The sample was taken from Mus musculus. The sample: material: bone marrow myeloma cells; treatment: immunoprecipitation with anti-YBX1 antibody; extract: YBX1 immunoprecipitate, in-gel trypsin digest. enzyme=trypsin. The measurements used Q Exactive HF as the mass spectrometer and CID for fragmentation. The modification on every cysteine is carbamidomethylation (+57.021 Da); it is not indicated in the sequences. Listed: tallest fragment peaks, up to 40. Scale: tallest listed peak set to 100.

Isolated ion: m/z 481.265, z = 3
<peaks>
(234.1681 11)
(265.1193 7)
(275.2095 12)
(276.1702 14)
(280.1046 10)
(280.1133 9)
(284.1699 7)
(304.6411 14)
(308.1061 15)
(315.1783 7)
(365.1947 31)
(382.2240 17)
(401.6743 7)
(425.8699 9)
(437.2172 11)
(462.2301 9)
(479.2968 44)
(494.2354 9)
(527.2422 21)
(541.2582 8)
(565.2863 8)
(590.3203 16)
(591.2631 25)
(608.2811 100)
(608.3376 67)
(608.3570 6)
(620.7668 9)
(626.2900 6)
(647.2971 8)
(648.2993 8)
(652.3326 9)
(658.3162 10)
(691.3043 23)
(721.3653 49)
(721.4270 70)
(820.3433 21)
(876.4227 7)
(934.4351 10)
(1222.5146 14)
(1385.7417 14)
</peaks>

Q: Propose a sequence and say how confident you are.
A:
#1 NHLQDILEGFKK - 0.99

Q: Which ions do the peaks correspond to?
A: 275.2095 -> y2+; 276.1702 -> int(FK); 304.6411 -> b5++; 365.1947 -> b3+; 479.2968 -> y4+; 494.2354 -> int(HLQD); 608.2811 -> b5+; 608.3376 -> y5+; 721.3653 -> b6+; 721.4270 -> y6+